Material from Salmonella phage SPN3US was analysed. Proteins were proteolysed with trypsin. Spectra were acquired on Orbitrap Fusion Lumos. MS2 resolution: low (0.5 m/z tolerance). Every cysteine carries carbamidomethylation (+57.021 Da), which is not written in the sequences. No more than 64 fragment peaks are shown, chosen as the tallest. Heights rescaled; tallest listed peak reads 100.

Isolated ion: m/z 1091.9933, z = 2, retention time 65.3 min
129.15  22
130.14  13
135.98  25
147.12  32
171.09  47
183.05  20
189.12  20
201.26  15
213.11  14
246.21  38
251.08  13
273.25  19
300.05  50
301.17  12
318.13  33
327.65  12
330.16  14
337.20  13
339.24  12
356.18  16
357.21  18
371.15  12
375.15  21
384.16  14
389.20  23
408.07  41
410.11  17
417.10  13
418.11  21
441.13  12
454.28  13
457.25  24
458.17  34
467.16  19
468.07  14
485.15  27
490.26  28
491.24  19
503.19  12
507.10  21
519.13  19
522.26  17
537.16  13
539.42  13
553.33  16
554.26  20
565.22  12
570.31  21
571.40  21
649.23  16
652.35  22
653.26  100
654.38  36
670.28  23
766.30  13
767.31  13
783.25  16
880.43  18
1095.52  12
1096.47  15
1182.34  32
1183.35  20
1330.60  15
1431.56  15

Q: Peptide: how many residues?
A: Residue count: 20.

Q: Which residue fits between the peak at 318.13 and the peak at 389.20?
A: Observed 71.07, residue mass 71.04, matched to alanine (A).

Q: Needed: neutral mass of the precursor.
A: 2181.972 Da, from (m/z − 1.00728) × 2.

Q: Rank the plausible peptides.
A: STEAGGSYTFSSQNIYDEVK (very strong)

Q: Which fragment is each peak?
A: 129.15 [y1-H2O], 135.98 [immonium Y], 147.12 [y1], 171.09 [b2-H2O], 189.12 [b2], 246.21 [y2], 300.05 [b3-H2O], 318.13 [b3], 357.21 [y3-H2O], 371.15 [b4-H2O], 375.15 [y3], 389.20 [b4], 418.11 [a5], 485.15 [b6-H2O], 490.26 [y4], 503.19 [b6], 653.26 [y5], 654.38 [y5 13C], 766.30 [y6], 880.43 [y7], 1095.52 [y9]

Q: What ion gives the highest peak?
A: Ion y5 is the peak at m/z 653.26: the last 5 residues (YDEVK), charge 1+.

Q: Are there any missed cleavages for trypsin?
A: None.

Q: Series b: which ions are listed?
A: b2, b3, b4 and b6.

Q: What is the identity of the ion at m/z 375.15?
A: You are looking at y3 at m/z 375.15, which corresponds to the last 3 residues (EVK), charge 1+.